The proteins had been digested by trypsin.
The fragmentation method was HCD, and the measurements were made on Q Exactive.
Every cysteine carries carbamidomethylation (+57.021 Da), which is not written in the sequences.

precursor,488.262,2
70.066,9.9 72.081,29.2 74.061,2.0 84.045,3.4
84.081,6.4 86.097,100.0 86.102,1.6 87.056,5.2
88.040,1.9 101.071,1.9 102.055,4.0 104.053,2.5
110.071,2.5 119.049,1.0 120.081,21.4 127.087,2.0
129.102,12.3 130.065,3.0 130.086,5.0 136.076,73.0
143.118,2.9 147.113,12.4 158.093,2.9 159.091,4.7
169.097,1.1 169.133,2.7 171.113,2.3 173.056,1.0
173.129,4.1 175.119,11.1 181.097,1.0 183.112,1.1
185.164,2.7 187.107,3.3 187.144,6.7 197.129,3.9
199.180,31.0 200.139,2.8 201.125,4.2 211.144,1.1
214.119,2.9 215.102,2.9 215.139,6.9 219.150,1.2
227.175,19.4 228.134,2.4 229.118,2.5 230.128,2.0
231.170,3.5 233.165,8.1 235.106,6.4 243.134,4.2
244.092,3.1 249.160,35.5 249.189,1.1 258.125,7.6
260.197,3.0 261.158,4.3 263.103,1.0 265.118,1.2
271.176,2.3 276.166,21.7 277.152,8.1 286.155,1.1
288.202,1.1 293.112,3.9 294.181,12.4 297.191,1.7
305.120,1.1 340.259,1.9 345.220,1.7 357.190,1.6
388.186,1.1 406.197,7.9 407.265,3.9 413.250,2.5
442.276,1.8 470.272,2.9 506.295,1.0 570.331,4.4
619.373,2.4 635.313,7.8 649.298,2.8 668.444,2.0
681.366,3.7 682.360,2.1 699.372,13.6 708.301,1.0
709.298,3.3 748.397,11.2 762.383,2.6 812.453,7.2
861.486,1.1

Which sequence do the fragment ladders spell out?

The precursor has m/z 488.262 and charge 2+, which gives a neutral mass of 974.509 Da.

y ions: C-terminus first, starting mass water plus a proton (19.018):
y1 147.113: +128.095 = K
y2 294.181: +147.068 = F
y3 407.265: +113.084 = L/I
y4 570.331: +163.066 = Y
y5 699.372: +129.041 = E
y6 812.453: +113.081 = L/I
MH+ minus the last y ion: 163.06 = Y

The b series is read from the N-terminus and starts from a proton (1.007):
b2 277.152: +276.145 = possibly L/I + Y (order not shown)
b3 406.197: +129.045 = E

The peptide comes out as YLEYLFK, calculated mass 974.511 Da. Note that the steps do not separate L from I.

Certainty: very strong
Peaks accounted for:
  84.045 immonium E-H2O
  84.081 immonium K-NH3
  86.097 immonium L/I
  102.055 immonium E
  120.081 immonium F
  129.102 y1-H2O
  130.086 y1-NH3
  136.076 immonium Y
  147.113 y1
  215.139 int. LE-CO
  233.165 int. LF-CO
  243.134 int. LE
  249.160 a2
  261.158 int. LF
  265.118 int. EY-CO
  277.152 b2
  293.112 int. EY
  294.181 y2
  388.186 b3-H2O
  406.197 b3
  407.265 y3
  570.331 y4
  681.366 y5-H2O
  699.372 y5
  812.453 y6